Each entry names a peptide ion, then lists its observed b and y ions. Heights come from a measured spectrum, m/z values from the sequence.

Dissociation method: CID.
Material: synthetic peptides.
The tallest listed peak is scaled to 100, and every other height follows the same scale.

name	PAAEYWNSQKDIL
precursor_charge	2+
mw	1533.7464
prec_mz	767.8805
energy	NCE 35
240.134: 1 b3
245.186: 3 y2
352.203: 1 y6^2
369.177: 6 b4
488.308: 8 y4
502.264: 3 y8^2
532.240: 7 b5
583.796: 6 y9^2
588.278: 5 b10^2
616.366: 6 y5
645.791: 100 b11^2
648.317: 6 y10^2
683.836: 6 y11^2
702.333: 78 b12^2
703.398: 33 y6
718.320: 18 b6
719.354: 8 y12^2
817.441: 9 y7
832.362: 11 b7
919.394: 7 b8
1003.521: 6 y8
1047.453: 7 b9
1166.584: 4 y9
1175.548: 5 b10
1290.575: 11 b11
1295.627: 2 y10
1366.664: 2 y11

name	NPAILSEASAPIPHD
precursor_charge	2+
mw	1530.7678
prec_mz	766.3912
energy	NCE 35
271.104: 3 y2
283.140: 7 b3
368.156: 47 y3
368.685: 6 y7^2
396.224: 12 b4
404.203: 2 y8^2
468.725: 2 y9^2
481.241: 9 y4
509.308: 16 b5
512.241: 2 y10^2
568.783: 2 y11^2
578.293: 99 y5
596.340: 24 b6
625.325: 4 y12^2
649.330: 89 y6
660.843: 7 y13^2
699.872: 47 b14^2
709.370: 30 y14^2
725.383: 15 b7
736.362: 47 y7
796.420: 31 b8
807.400: 32 y8
883.452: 63 b9
936.442: 100 y9
954.489: 38 b10
1023.474: 46 y10
1051.542: 5 b11
1136.558: 39 y11
1164.626: 20 b12
1249.642: 9 y12
1261.679: 1 b13
1320.679: 5 y13